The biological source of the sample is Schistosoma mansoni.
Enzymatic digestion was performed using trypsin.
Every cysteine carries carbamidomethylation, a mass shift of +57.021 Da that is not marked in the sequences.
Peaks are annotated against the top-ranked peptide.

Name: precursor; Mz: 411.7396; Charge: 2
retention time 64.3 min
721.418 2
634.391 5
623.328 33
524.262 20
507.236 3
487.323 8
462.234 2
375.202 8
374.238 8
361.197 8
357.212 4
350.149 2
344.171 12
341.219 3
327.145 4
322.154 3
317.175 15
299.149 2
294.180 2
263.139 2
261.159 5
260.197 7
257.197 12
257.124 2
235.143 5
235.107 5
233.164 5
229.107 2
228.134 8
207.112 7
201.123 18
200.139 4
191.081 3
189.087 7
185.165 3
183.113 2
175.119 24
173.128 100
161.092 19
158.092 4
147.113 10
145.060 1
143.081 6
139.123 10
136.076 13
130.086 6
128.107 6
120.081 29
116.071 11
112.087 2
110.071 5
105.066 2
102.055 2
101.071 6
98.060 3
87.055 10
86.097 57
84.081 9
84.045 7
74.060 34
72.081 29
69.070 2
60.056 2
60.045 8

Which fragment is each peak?
147.113 -> y1, 260.197 -> y2, 374.238 -> y3, 487.323 -> y4, 634.391 -> y5, 721.418 -> y6, 189.087 -> b2, 130.086 -> y1-NH3, 357.212 -> y3-NH3, 74.060 -> a1, 161.092 -> a2, 341.219 -> internal LNL, 375.202 -> internal FLN, 462.234 -> internal SFLN, 60.045 -> imm. S, 84.081 -> imm. K-NH3, 86.097 -> imm. L/I, 87.055 -> imm. N, 120.081 -> imm. F

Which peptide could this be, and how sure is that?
{"TSFLNLK": "very strong, 99%"}

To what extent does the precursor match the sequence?
m/z calculated: 411.7396. Resulting error: -0.1 ppm.